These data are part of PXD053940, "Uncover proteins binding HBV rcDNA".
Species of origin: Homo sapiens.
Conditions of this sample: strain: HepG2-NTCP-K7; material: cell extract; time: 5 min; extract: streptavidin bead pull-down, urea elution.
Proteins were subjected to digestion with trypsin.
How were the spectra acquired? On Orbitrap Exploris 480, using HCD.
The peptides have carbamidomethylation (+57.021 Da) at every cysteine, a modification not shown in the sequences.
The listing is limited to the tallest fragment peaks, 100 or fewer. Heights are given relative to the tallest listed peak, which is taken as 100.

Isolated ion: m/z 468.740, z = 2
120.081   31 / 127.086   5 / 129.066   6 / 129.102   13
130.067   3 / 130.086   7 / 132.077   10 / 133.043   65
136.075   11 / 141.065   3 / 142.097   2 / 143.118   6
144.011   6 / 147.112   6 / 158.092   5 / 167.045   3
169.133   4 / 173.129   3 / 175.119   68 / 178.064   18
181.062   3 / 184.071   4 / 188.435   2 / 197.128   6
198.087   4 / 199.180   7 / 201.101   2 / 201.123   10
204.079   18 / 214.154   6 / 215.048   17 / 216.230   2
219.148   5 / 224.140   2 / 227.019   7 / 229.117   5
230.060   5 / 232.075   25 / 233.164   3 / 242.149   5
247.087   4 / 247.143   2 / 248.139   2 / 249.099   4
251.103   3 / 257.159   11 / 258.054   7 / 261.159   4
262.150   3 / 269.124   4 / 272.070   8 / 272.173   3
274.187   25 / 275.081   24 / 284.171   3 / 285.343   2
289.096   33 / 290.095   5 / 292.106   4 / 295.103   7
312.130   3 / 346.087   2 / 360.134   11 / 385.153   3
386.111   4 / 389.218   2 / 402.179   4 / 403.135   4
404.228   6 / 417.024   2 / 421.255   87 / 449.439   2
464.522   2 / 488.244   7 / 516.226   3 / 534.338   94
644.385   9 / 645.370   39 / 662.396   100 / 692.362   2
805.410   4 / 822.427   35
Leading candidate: [+43.0058]-ACQIFVR
Certainty: fair
What each peak is:
175.119,y1
274.187,y2
421.255,y3
534.338,y4
662.396,y5
822.427,y6
275.081,b2
403.135,b3
516.226,b4
158.092,y1-NH3
257.159,y2-NH3
404.228,y3-NH3
645.370,y5-NH3
386.111,b3-NH3
247.087,a2
214.154,internal QI-CO
219.148,internal FV-CO
233.164,internal IF-CO
242.149,internal QI
247.143,internal FV
261.159,internal IF
289.096,internal CQ
389.218,internal QIF
402.179,internal CQI
120.081,F immonium
133.043,C(cam) immonium